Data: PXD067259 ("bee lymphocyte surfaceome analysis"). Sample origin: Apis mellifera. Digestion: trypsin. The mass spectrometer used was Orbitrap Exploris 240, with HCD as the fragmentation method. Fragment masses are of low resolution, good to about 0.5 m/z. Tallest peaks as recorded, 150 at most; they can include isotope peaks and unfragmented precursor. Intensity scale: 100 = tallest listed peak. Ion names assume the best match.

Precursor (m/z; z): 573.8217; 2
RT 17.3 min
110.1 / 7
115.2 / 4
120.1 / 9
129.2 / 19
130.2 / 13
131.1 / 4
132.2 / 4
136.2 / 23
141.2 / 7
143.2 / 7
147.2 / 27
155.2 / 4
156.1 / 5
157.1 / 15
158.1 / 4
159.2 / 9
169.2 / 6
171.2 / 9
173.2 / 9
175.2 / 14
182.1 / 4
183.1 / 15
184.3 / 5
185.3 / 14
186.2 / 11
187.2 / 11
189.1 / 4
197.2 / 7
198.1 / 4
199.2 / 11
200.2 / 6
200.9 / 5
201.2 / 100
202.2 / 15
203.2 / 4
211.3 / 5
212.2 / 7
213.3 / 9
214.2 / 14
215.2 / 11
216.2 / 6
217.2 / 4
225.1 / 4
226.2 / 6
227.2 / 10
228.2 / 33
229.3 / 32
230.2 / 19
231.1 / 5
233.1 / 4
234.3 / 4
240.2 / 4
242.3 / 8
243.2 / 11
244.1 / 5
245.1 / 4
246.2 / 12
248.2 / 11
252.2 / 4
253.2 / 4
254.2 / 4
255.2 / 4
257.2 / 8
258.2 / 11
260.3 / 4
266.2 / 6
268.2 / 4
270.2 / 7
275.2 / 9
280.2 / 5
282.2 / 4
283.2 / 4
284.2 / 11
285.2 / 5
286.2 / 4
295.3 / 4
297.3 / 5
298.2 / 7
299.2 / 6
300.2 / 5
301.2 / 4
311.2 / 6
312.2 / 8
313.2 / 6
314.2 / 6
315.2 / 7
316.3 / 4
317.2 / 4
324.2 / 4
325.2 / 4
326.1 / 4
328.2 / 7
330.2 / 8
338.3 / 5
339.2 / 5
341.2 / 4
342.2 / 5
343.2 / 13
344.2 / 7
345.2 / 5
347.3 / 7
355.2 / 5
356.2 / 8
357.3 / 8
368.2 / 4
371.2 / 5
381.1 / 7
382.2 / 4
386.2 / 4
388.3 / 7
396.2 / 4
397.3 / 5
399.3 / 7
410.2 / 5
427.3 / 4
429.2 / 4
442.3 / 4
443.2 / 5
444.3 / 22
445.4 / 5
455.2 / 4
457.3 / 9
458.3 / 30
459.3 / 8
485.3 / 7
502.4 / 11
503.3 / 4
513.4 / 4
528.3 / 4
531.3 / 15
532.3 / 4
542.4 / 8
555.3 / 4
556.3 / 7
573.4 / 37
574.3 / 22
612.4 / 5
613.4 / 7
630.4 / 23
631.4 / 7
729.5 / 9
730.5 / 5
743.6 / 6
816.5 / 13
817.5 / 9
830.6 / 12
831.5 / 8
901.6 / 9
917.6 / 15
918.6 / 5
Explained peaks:
- y1-H2O, 129.2
- y1 or a2, 147.2
- b2-H2O, 157.1
- b2, 175.2
- b3-H2O, 228.2
- b3, 246.2
- y2, 248.2
- b4, 317.2
- y3, 347.3
- b5-H2O, 386.2
- y4-NH3, 427.3
- y4, 444.3
- y4 isotope, 445.4
- y5-H2O, 513.4
- y5, 531.3
- y5 isotope, 532.3
- y6, 630.4
- y6 isotope, 631.4
- y7, 743.6
- y8, 830.6
- y8 isotope, 831.5
- y9, 901.6
Sequence: SSAASLVSPVTK
How sure: very strong, 99%
Other contenders: n/a
Formula: C49H87N13O18
Theoretical neutral mass: 1145.6292 Da
Precursor error: -0.3 ppm
Explained intensity: 20%
Cleavages seen: 9 of 11
Protein match: Presequence protease, mitochondrial (413657, A0A7M7H675)
Protein positions: 733-744
Protein's organism: Apis mellifera
Peptide ends: one end was not made by the enzyme